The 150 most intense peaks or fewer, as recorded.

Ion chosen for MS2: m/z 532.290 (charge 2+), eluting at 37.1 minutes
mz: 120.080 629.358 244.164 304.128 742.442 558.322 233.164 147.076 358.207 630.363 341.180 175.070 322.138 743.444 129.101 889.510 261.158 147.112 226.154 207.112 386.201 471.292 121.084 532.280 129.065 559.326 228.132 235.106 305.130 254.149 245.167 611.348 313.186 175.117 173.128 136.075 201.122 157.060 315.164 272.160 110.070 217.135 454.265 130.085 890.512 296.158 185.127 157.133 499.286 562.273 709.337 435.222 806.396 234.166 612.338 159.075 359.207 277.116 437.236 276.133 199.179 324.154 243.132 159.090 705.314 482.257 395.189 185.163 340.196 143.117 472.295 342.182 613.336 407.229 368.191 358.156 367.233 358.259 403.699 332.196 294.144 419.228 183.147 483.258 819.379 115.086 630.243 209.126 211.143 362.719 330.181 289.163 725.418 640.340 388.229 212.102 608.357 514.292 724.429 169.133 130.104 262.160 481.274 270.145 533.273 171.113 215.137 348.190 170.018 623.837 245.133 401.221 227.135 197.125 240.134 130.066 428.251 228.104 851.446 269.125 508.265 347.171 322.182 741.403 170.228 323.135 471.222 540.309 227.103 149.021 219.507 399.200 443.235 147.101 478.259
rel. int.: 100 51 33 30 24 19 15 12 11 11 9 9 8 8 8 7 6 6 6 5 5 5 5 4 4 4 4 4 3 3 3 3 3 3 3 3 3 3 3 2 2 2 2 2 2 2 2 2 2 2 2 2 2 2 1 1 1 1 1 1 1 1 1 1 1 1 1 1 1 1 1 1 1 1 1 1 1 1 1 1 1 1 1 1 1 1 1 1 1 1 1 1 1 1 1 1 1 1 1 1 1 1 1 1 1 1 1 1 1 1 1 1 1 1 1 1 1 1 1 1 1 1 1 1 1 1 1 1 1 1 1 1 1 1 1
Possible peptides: {"SSFLASLNPK": "99%"}
Elemental formula: C48H78N12O15 | Cleavages seen: 8 of 9 | Protein: E3 ubiquitin-protein ligase TRIP12 (TRIP12, Q14669) | Protein positions: 1039-1048 | Organism: Homo sapiens | Precursor neutral mass: 1062.565 Da
Assignments:
Imm-F: 120.080
Imm-F isotope: 121.084
y1-H2O: 129.101
y1-NH3: 130.085
y1-H2O isotope: 130.104
a2: 147.076
y1: 147.112
b2-H2O: 157.060
int LA-CO: 157.133
int AS: 159.075
int SL-CO: 173.128
b2: 175.070
int LA: 185.127
int SL: 201.122
int SF-CO: 207.112
int NP: 212.102
y2-H2O: 226.154
y2-NH3: 227.135
int LN: 228.132
int FL-CO: 233.164
int FL-CO isotope: 234.166
int SF: 235.106
y2: 244.164
y2 isotope: 245.167
int LAS-H2O: 254.149
int FL: 261.158
int FL isotope: 262.160
int LAS: 272.160
a3: 294.144
b3-H2O: 304.128
b3-H2O isotope: 305.130
int SLN: 315.164
b3: 322.138
int SFL-H2O: 330.181
int FLA: 332.196
y3-H2O: 340.196
y3-NH3: 341.180
y3-NH3 isotope: 342.182
int SFL: 348.190
y3: 358.207
y3 isotope: 359.207
y7-H2O²⁺: 362.719
int ASLN: 386.201
a4: 407.229
int SFLA: 419.228
b4: 435.222
y4-NH3: 454.265
y4: 471.292
y4 isotope: 472.295
y5-H2O: 540.309
y5: 558.322
y5 isotope: 559.326
y6-H2O: 611.348
y6-NH3: 612.338
y6-NH3 isotope: 613.336
y6: 629.358
y6 isotope: 630.363
y7-H2O: 724.429
y7-NH3: 725.418
y7: 742.442
y7 isotope: 743.444
y8: 889.510
y8 isotope: 890.512

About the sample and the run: This sample is of Homo sapiens origin. The protease here was trypsin. Which instrument and fragmentation? Orbitrap Exploris 480 and HCD.